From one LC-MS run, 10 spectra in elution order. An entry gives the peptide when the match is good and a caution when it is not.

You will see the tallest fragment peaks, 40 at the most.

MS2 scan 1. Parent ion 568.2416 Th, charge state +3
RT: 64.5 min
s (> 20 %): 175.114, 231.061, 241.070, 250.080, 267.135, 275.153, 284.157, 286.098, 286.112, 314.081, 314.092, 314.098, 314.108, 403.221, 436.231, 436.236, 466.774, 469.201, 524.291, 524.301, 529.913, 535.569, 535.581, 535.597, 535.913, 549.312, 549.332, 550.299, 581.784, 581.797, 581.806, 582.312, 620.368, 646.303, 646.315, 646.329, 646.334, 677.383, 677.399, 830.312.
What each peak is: 436.231 -> y3 +FNR; 549.312 -> y4 +L; 677.383 -> y6 +GA; 466.774 -> y8++ +RV; 524.291 -> y9++ +D; 581.806 -> y10++ +D; 646.329 -> y11++ +E; 314.098 -> b3-H3PO4; 535.581 -> precursor-H3PO4+++; 535.913 -> precursor-H3PO4+++ iso1; 582.312 -> y10++ iso1
Top hit: S(+79.97)DEEDDRVGALFNR [99%]
Chemical formula: C66H104N21O30P
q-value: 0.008
Residues whose order the peaks leave open: S1-E3, R7-V8, G9-A10, F12-R14

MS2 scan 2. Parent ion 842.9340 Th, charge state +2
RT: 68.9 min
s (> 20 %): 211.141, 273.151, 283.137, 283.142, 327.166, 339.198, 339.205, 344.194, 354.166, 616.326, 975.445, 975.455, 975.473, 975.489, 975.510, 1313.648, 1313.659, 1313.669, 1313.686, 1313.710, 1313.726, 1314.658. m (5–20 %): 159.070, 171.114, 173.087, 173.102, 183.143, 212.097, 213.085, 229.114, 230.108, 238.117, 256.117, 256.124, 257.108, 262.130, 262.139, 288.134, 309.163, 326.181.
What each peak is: 262.139 -> y2 +DK; 616.326 -> y6; 975.473 -> y9 +PDF; 1313.669 -> y12 +PLQ; 283.142 -> b4-H2O
Top hit: TAAGAPLQPDFSGPLDK [80%]; something else [20%]

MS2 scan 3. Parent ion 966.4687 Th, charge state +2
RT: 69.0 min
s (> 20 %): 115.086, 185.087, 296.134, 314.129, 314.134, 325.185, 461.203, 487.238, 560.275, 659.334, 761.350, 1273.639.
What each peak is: 314.134 -> b3 +PSE; 461.203 -> b4 +F; 560.275 -> b5 +V; 659.334 -> b6 +V
Top hit: PSEFVVIGVDENDQNAAK [60%]; something else [40%]

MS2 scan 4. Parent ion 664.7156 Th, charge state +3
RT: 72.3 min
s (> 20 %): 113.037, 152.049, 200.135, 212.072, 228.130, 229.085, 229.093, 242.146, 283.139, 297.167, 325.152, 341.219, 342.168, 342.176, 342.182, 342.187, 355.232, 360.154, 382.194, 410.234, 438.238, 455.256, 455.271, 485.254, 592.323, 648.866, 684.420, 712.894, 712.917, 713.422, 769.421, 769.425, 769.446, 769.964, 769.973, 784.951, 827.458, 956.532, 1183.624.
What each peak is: 713.422 -> y7; 827.458 -> y8 +N; 956.532 -> y9 +E; 1183.624 -> y11 +NI; 592.323 -> y11++; 648.866 -> y12++ +I; 712.894 -> y14++ +GA; 769.446 -> y15++ +I; 229.093 -> b2 +NN; 342.176 -> b3 +L; 455.256 -> b4 +L; 325.152 -> b3-NH3; 438.238 -> b4-NH3; 283.139 -> int PNA; 341.219 -> int NLL; 355.232 -> int LIGA
Top hit: NNLLIGAINIENGKPNAVK [99%]
Chemical formula: C87H150N26O27
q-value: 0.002
Residues whose order the peaks leave open: G6-A7, N9-I10, G13-K19

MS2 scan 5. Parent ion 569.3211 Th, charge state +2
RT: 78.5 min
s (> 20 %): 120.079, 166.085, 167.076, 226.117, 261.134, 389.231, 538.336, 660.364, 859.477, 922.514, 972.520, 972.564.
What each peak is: 166.085 -> y1 +F; 922.514 -> y8; 859.477 -> b8; 972.564 -> b9 +L; 120.079 -> imm. F
Top hit: SKYPLAAQLF [80%]; something else [20%]

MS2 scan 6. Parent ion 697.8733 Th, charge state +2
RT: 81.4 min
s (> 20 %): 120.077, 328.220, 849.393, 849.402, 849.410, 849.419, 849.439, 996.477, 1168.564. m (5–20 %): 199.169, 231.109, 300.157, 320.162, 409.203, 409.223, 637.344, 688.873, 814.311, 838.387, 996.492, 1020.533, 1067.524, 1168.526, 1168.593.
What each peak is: 409.223 -> y3 +AYR; 849.410 -> y7; 996.477 -> y8 +F; 1067.524 -> y9 +A; 1168.564 -> y10 +T; 328.220 -> b3 +LIT; 688.873 -> precursor-H2O++; 300.157 -> int LDA; 320.162 -> int TAF
Top hit: LITAFPDLDAYR [90%]
Chemical formula: C65H99N15O19
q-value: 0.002
Residues whose order the peaks leave open: P6-D9, A10-R12

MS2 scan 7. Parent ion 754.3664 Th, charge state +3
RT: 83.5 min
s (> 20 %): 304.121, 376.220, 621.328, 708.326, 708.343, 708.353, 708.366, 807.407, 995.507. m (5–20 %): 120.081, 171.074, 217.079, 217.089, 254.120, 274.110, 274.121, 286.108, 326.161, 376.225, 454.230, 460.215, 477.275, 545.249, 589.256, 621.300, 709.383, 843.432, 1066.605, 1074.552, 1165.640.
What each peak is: 376.220 -> y4; 477.275 -> y5 +T; 621.328 -> y7 +GS; 708.353 -> y8 +S; 807.407 -> y9 +V; 995.507 -> y11 +ST; 217.079 -> b2 +SE; 589.256 -> b5 +SWV; 286.108 -> b3-H2O; 120.081 -> imm. F
Top hit: SESWVGDFSTVASTVSGSTTAGK [90%]
Chemical formula: C96H149N25O38
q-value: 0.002
Residues whose order the peaks leave open: S1-E2, S3-V5, G6-A12, S13-T14, G17-S18, T20-K23

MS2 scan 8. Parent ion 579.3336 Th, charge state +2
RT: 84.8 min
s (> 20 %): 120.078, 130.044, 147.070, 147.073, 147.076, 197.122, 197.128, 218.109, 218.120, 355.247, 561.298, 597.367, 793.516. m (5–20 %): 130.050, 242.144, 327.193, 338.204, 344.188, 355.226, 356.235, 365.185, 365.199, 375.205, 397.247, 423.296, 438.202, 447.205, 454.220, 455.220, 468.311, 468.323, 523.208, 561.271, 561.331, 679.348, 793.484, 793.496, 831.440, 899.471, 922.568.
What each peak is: 147.076 -> y1 +Q; 218.109 -> y2 +A; 365.185 -> y3 +F; 561.298 -> y5 +PV; 468.323 -> b4; 597.367 -> b5 +E; 793.484 -> b7 +PV; 130.050 -> y1-NH3; 899.471 -> y8-NH3; 338.204 -> b3-NH3; 120.078 -> imm. F
Top hit: QILIEPVFAQ [98%]
Chemical formula: C55H88N12O15
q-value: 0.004
Residues whose order the peaks leave open: Q1-I4, P6-V7

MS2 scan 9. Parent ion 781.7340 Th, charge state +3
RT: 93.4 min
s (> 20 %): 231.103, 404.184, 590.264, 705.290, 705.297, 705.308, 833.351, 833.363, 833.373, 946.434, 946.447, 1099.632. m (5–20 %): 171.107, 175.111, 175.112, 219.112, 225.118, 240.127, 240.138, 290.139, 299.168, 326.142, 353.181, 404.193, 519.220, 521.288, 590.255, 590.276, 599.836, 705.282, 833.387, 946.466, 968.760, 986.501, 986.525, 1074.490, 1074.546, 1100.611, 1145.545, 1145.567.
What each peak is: 404.193 -> y3 +NDR; 519.220 -> y4 +D; 590.255 -> y5 +A; 705.282 -> y6 +D; 833.351 -> y7 +Q; 946.434 -> y8 +L; 1074.490 -> y9 +Q; 1145.545 -> y10 +A; 986.501 -> b10; 353.181 -> b4-NH3; 240.138 -> int PAA
Top hit: IAANPAAFTELVAQLQDADNDR [90%]
Chemical formula: C100H159N29O36
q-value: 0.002
Residues whose order the peaks leave open: I1-E10, L11-V12, N20-R22

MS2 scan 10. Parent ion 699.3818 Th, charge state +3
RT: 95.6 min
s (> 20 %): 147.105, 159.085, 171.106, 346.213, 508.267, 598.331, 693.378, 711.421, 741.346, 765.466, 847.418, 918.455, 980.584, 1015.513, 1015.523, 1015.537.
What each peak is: 346.213 -> y4; 847.418 -> y7 +WWE; 918.455 -> y8 +A; 1015.513 -> y9 +P; 508.267 -> y9++; 693.378 -> y13++; 598.331 -> b6; 711.421 -> b7 +L; 980.584 -> b10 +LGV; 741.346 -> int PAWWEA
Top hit: GILGQELLGVTPAWWEAGAK [90%]
Chemical formula: C98H150N24O27
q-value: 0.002
Residues whose order the peaks leave open: G1-E6, L8-V10, W14-E16, A17-K20

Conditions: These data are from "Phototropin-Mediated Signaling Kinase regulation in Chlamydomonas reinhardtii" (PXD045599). This sample is of Chlamydomonas reinhardtii origin. Protease for the digest: trypsin. Spectra from TripleTOF 5600.